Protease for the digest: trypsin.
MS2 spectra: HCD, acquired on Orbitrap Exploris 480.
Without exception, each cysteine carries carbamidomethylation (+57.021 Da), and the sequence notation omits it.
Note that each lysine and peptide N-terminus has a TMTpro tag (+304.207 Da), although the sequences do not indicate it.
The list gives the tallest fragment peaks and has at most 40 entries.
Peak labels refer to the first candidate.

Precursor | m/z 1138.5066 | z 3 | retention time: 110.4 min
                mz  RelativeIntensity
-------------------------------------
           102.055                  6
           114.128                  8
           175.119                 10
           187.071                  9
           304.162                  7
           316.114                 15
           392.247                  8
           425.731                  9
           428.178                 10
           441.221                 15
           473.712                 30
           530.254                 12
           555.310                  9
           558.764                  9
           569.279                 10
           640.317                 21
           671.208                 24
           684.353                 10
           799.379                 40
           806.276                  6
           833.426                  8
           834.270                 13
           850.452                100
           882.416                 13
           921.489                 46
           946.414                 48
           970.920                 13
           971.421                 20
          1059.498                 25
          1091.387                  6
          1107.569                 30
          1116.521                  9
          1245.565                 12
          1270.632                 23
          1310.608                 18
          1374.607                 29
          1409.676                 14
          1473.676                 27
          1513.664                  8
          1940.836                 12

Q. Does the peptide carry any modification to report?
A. Yes, the peptide carries oxidation on M5 and phosphorylation on Y15.

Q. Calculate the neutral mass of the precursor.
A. 3412.498 Da, the result of (m/z minus 1.00728) times 3.

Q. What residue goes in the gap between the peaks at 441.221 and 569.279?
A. Between the peaks lies a gap of 128.058, matching glutamine (Q), for which the residue mass is 128.059.

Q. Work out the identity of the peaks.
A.
y(1) +R 175.119
y(2) +E 304.162
y(3) +H 441.221
y(4) +Q 569.279
y(5) +A 640.317
y(7) +PL 850.452
y(7)++ 425.731
y(8) +A 921.489
y(9) +W 1107.569
y(10) +Y 1270.632
y(11) +Y[Phospho] 1513.664
y(15) 1940.836
y(15)++ 970.920
b(1) +S 392.247
b(2) +Y 555.310
b(3) +E 684.353
b(4) +D 799.379
b(5) +M[Oxidation] 946.414
b(6) +I 1059.498
b(7) +G 1116.521
b(8) +E 1245.565
b(9) +E 1374.607
b(10) +V 1473.676
y(7)-NH3 833.426
b(5)-CH4SO 882.416
b(9)-CH4SO 1310.608
b(10)-CH4SO 1409.676
internal-GE 187.071
internal-GEE 316.114
internal-PSDQ 428.178
internal-PSDQY[Phospho] 671.208
internal-PSDQY[Phospho]Y 834.270
immonium E 102.055
y(15)++ M+1 971.421

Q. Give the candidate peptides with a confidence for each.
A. SYEDM[Oxidation]IGEEVPSDQY[Phospho]YWAPLAQHER [0.95]

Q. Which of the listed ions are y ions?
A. y1, y2, y3, y4, y5, y7, y8, y9, y10, y11 and y15.

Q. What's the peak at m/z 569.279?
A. Peak at m/z 569.279, assigned y(4): the last 4 residues (QHER), charge 1+.